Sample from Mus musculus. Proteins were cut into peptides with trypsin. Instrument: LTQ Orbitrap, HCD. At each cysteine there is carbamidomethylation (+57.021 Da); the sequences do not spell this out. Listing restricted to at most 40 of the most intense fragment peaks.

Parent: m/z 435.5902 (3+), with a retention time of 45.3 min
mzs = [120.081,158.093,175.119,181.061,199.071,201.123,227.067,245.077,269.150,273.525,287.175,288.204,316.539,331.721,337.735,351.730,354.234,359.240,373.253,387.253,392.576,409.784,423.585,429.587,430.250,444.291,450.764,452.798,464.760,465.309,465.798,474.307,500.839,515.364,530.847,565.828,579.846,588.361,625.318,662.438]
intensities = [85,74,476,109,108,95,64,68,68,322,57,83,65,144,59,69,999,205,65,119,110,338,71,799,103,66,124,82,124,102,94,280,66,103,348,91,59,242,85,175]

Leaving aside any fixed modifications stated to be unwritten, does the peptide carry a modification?
Yes, the peptide is modified: dimethylation on K5 and dimethylation on K7.

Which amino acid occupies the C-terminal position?
Arginine, R.

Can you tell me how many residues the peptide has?
It contains 10 residues.

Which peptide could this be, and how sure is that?
EDLEK[+28.0313]FK[+28.0313]ALR, 90%

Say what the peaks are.
120.081 immonium F | 158.093 y1-NH3 | 175.119 y1 | 227.067 b2-H2O | 245.077 b2 | 288.204 y2 | 316.539 y7+++ | 331.721 y5++ | 354.234 y8+++ | 359.240 y3 | 392.576 y9+++ | 409.784 y6++ | 429.587 prec-H2O+++ | 464.760 b7-H2O++ | 465.798 y7-NH3++ | 474.307 y7++ | 515.364 y4 | 530.847 y8++ | 565.828 b9++ | 579.846 y9-NH3++ | 588.361 y9++ | 625.318 b5-H2O | 662.438 y5